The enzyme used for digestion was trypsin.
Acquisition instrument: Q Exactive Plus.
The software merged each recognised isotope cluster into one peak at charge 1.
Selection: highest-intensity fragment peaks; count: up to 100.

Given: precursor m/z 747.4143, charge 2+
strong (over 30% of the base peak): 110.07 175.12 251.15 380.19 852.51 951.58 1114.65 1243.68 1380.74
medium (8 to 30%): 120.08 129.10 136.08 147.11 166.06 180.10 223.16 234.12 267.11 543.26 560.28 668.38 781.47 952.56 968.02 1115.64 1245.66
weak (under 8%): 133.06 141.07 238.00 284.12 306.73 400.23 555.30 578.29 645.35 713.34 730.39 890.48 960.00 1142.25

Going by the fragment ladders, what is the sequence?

The precursor has m/z 747.4143 and charge 2+, which gives a neutral mass of 1492.814 Da.

y ions, from the C-terminus, starting at water plus a proton (19.018):
y1 175.12: +156.10 = R
y 555.30: +380.18 = residues left unassigned
y 668.38: +113.08 = L/I
y 781.47: +113.09 = L/I
y 852.51: +71.04 = A
y 951.58: +99.07 = V
y 1114.65: +163.07 = Y
y 1243.68: +129.03 = E
y 1380.74: +137.06 = H
Gap from the last y ion to MH+: 113.08 = L/I

b-ion series, N-terminus onward, starting at 1.007 (a proton):
b2 251.15: +250.14 = possibly H + L/I (order not shown)
b3 380.19: +129.04 = E
b4 543.26: +163.07 = Y

Reading, N- to C-terminus: LHEYVALL[380.18]R (unresolved stretches are given as masses). Mass does not tell L from I, so L stands for either.

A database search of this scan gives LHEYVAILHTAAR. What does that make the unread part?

380.18: HTAA, 380.181 by calculation
The whole peptide comes to 1492.815 Da, against 1492.814 measured.

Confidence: 99%
Fragment ions: [(1243.68, "y11+"), (251.15, "b2+"), (852.51, "y8+"), (380.19, "b3+"), (1114.65, "y10+"), (951.58, "y9+"), (1380.74, "y12+"), (175.12, "y1+"), (110.07, "H immonium"), (668.38, "y6+"), (781.47, "y7+"), (223.16, "a2+"), (543.26, "b4+"), (267.11, "int(HE)"), (136.08, "Y immonium"), (555.30, "y5+")]